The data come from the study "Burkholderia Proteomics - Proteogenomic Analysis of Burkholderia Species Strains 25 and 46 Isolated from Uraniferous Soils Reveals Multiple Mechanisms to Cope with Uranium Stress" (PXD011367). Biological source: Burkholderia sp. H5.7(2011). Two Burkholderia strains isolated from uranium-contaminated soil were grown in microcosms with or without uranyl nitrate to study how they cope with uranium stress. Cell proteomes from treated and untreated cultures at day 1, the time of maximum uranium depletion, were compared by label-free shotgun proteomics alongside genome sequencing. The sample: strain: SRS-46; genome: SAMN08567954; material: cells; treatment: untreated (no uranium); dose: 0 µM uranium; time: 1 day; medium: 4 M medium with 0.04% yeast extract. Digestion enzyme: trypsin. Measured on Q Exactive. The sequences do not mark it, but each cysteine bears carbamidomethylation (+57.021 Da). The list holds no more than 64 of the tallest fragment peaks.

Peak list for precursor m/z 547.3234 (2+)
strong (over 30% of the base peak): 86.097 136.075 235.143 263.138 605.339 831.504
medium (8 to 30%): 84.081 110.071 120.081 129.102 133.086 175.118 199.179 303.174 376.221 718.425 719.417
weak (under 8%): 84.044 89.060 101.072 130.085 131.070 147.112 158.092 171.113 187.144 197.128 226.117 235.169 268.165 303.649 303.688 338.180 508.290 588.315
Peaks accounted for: 175.118 y1+, 338.180 y2+, 508.290 y4+, 605.339 y5+, 303.174 y5++, 718.425 y6+, 831.504 y7+, 263.138 b2+, 376.221 b3+, 158.092 y1-NH3+, 588.315 y5-NH3+, 235.143 a2+, 171.113 internal-VA, 197.128 internal-PV, 268.165 internal-PVA, 86.097 L/I immonium, 136.075 Y immonium
Sequence: YVLLPVAYR (confidence 99%)
Formula: C54H84N12O12; Calculated monoisotopic mass: 1092.6332 Da; Intensity explained: 82%; Bonds covered: 6 of 8; Observed mass: 1092.632 Da; Order not shown by the fragments: Y1-V2, V6-A7